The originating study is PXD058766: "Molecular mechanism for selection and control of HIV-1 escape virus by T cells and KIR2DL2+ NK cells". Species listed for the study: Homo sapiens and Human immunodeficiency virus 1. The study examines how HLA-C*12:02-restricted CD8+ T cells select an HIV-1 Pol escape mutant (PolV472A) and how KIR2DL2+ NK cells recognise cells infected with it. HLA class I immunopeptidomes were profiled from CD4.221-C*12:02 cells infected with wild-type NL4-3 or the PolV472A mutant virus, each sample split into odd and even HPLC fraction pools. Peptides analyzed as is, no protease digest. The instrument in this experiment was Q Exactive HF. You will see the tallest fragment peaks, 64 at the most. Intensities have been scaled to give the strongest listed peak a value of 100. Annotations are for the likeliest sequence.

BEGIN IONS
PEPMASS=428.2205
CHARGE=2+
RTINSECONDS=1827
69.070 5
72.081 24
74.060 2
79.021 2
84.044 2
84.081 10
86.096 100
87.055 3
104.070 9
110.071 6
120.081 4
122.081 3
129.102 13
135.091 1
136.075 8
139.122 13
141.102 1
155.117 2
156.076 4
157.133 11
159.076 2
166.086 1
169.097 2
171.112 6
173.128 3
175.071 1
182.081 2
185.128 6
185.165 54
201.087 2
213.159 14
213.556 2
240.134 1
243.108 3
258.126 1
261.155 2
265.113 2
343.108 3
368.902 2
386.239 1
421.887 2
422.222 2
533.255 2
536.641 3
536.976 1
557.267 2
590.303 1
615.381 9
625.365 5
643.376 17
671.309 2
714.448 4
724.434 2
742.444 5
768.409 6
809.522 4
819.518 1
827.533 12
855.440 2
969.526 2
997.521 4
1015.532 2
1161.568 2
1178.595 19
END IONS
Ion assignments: imm. L/I (86.10), imm. N (87.06), imm. H (110.07), y1 (156.08), a2 (157.13), b2 (185.13), y2 (243.11), y6 (557.27), y7 (671.31)
Possible peptides:
#1 LANGGSLSH | 95%
Modifications: none; Intensity explained: 31%; Cleavages seen: 4 of 8; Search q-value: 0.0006; Measured neutral mass: 854.426 Da; Order taken from the database: L1-A2, G4-L7